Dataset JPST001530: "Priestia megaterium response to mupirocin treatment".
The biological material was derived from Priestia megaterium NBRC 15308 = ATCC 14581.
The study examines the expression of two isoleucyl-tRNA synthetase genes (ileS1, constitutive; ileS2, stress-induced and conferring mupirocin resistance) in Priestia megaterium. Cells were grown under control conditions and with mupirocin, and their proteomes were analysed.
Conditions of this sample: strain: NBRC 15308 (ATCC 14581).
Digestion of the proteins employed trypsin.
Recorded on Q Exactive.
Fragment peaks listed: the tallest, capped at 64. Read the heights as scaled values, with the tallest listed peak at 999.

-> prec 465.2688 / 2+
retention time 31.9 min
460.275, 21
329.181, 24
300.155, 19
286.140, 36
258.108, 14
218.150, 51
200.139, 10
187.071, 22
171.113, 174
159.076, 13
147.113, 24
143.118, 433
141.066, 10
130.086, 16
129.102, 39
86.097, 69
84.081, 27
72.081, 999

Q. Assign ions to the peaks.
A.
  147.113 y1
  218.150 y2
  460.275 y4
  171.113 b2
  286.140 b3
  129.102 y1-H2O
  130.086 y1-NH3
  200.139 y2-H2O
  329.181 y3-H2O
  143.118 a2
  159.076 int AD-CO
  187.071 int AD
  258.108 int ADA
  300.155 int DAI
  72.081 immonium V
  84.081 immonium K-NH3
  86.097 immonium L/I

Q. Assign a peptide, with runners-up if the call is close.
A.
1. VADAILEAK (99%)

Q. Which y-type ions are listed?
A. y1, y2 and y4.